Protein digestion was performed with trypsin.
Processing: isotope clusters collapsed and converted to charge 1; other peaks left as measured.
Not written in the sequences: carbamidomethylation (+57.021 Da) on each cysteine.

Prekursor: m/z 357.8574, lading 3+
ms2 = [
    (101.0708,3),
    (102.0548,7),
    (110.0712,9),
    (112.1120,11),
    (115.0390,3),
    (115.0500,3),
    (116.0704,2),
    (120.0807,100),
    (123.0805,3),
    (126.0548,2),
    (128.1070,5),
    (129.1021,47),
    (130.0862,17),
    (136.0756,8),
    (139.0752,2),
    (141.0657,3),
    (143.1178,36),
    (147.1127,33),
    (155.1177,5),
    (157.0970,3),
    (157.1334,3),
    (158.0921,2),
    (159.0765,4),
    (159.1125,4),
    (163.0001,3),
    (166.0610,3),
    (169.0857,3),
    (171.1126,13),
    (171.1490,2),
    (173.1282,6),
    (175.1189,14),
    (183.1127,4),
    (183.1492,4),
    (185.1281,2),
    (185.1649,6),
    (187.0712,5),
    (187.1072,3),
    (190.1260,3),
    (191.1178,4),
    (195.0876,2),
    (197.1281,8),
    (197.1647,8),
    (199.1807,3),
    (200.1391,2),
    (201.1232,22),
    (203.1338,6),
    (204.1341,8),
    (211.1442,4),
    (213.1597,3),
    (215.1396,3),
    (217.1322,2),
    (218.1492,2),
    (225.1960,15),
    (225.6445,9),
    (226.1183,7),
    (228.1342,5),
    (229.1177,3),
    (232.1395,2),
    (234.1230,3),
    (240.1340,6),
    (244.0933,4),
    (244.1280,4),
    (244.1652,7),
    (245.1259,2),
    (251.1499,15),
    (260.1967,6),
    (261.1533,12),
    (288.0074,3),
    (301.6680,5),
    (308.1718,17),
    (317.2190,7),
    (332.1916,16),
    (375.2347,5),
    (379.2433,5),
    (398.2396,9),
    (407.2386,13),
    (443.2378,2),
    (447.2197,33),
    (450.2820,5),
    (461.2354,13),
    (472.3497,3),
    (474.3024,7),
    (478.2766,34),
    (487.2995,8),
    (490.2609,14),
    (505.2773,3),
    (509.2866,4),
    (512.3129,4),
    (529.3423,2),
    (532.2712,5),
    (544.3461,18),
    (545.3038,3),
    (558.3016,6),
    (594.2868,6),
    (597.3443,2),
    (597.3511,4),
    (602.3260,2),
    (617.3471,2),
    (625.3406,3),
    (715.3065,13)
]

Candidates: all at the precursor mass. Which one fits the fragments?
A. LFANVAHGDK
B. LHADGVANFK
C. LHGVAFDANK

Option C. Matched b and y ions: 3 for A, 3 for B and 10 for C.

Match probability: 99%
Assigned peaks:
- immonium H, 110.0712
- immonium F, 120.0807
- y1-H2O, 129.1021
- y1-NH3, 130.0862
- y1, 147.1127
- int(GVA), 228.1342
- y2-NH3, 244.1280
- b2, 251.1499
- y2, 261.1533
- b3, 308.1718
- y3, 332.1916
- a4, 379.2433
- b4, 407.2386
- y4, 447.2197
- a5, 450.2820
- b5, 478.2766
- y5, 594.2868
- a6, 597.3511
- b6, 625.3406